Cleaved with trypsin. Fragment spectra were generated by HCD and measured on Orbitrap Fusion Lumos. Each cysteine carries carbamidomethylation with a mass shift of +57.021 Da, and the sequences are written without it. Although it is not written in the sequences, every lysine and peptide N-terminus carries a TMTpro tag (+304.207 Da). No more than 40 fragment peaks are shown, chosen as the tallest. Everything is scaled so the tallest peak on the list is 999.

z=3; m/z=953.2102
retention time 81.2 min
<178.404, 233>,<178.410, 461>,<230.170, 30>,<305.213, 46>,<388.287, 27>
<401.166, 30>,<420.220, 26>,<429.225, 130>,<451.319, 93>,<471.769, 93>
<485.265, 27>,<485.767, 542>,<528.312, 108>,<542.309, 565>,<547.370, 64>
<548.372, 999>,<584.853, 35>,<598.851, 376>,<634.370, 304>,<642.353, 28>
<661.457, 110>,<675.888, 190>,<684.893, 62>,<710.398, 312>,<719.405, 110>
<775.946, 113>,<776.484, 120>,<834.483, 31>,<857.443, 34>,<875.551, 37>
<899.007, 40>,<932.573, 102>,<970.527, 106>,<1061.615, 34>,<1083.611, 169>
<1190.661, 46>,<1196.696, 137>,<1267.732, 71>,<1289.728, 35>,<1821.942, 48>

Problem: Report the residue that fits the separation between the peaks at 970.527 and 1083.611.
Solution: The step is 113.084; leucine or isoleucine (L/I) has residue mass 113.084 and matches it.

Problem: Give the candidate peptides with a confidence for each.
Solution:
1. AHETNLLIATSIVEEGVDIPK (very strong)

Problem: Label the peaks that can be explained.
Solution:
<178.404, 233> none,<178.410, 461> none,<230.170, 30> none,<305.213, 46> cleaved tag,<388.287, 27> none
<401.166, 30> internal EGVD,<420.220, 26> b5-H2O²⁺,<429.225, 130> b5²⁺,<451.319, 93> y1,<471.769, 93> none
<485.265, 27> none,<485.767, 542> b6²⁺,<528.312, 108> none,<542.309, 565> b7²⁺,<547.370, 64> none
<548.372, 999> y2,<584.853, 35> none,<598.851, 376> b8²⁺,<634.370, 304> b9²⁺,<642.353, 28> b3
<661.457, 110> y3,<675.888, 190> b10-H2O²⁺,<684.893, 62> b10²⁺,<710.398, 312> none,<719.405, 110> b11-H2O²⁺
<775.946, 113> b12-H2O²⁺,<776.484, 120> y4,<834.483, 31> b13²⁺,<857.443, 34> b5,<875.551, 37> y5
<899.007, 40> b14²⁺,<932.573, 102> y6,<970.527, 106> b6,<1061.615, 34> y7,<1083.611, 169> b7
<1190.661, 46> y8,<1196.696, 137> b8,<1267.732, 71> b9,<1289.728, 35> y9,<1821.942, 48> none